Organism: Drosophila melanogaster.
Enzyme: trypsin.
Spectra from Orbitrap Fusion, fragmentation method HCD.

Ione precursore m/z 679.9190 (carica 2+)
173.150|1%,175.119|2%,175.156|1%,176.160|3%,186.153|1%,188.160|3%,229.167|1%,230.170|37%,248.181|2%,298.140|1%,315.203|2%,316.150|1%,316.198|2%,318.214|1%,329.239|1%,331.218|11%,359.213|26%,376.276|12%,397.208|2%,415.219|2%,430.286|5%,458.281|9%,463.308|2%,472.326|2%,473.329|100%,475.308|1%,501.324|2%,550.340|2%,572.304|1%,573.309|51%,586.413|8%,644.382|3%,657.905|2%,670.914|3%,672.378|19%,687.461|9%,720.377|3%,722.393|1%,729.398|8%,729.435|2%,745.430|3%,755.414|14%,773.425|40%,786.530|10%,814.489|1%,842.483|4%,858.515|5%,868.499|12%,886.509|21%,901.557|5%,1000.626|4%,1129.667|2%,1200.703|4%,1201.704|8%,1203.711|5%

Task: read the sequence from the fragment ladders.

In neutral form, the 2+ precursor at m/z 679.9190 has a mass of 1357.823 Da.

y ladder from the C-terminus, baseline water + proton = 19.018:
y1 376.276: +357.258 = K(+229.16)
y2 473.329: +97.053 = P
y3 586.413: +113.084 = L/I
y4 687.461: +101.048 = T
y5 786.530: +99.069 = V
y6 901.557: +115.027 = D
y7 1000.626: +99.069 = V
Remainder from the last y ion to MH+: 358.20 = E with the terminal +229.16

From the N-terminus, the b series, with one proton (1.007) as its origin:
b1 359.213: +358.206 = E with the terminal +229.16
b2 458.281: +99.068 = V
b3 573.309: +115.028 = D
b4 672.378: +99.069 = V
b5 773.425: +101.047 = T
b6 886.509: +113.084 = L/I
Taking water and the last b ion from MH+ leaves 454.31 = a gap (could be K(+229.16) + P, in either order)

Sequence matched: [TMT6plex]-EVDVTIPK[TMT6plex] (theoretical mass 1357.822 Da). The steps do not tell L from I, so the letters chosen there are not shown by the ladders.

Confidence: almost certain
Fragment ions:
  230.17 tag ion
  298.14 int. DVT-H2O
  316.15 int. DVT
  331.22 a1
  359.21 b1
  376.28 y1
  415.22 int. VDVT
  430.29 a2
  458.28 b2
  473.33 y2
  573.31 b3
  586.41 y3
  644.38 a4
  670.91 precursor-H2O²⁺
  672.38 b4
  687.46 y4
  745.43 a5
  755.41 b5-H2O
  773.43 b5
  786.53 y5
  858.52 a6
  868.50 b6-H2O
  886.51 b6
  901.56 y6
  1000.63 y7